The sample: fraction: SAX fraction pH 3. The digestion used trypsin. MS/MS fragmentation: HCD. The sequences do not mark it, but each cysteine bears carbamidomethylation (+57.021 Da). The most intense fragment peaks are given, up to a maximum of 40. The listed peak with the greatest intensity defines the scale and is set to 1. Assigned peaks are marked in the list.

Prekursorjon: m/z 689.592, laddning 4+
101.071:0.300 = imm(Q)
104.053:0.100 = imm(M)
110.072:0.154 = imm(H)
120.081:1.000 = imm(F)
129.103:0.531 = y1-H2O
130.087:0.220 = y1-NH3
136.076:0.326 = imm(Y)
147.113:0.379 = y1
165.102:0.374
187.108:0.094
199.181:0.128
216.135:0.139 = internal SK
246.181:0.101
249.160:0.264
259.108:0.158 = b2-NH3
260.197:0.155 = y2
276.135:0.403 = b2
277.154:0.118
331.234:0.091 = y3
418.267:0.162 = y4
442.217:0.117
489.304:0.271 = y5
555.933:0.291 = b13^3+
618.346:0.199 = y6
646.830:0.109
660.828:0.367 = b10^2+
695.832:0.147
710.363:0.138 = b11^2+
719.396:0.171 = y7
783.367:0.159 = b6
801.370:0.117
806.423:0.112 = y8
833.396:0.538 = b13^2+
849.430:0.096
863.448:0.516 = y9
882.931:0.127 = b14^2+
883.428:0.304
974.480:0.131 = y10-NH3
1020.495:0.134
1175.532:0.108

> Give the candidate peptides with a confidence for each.
1) FQSKYEPRFHVMDVQGSTEASAIK | almost certain